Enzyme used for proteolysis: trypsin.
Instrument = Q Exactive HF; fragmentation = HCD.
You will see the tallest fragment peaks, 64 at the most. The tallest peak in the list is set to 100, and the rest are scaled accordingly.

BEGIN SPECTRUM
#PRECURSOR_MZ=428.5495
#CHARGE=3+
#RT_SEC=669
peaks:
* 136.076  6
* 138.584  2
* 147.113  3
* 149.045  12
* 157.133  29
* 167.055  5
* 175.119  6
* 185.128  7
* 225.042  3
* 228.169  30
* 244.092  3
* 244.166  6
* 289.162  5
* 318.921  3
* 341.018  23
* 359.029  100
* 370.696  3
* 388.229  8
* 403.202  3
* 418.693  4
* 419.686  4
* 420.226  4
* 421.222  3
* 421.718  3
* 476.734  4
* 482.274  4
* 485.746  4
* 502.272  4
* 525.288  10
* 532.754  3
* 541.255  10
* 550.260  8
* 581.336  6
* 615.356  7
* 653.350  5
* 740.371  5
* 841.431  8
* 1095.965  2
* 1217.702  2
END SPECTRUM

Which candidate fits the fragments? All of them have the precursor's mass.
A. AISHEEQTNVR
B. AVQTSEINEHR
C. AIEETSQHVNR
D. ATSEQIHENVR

The answer is C, AIEETSQHVNR. The counts of b and y ions that match are 4 for A, 1 for B, 12 for C and 2 for D.

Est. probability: 99%
Annotation: {"a2": 157.133, "y1": 175.119, "b2": 185.128, "y2": 289.162, "y6(2+)": 370.696, "y3": 388.229, "y7(2+)": 421.222, "y8-18(2+)": 476.734, "y8(2+)": 485.746, "y4": 525.288, "y9-18(2+)": 541.255, "y9(2+)": 550.260, "y5": 653.350, "y6": 740.371, "y7": 841.431}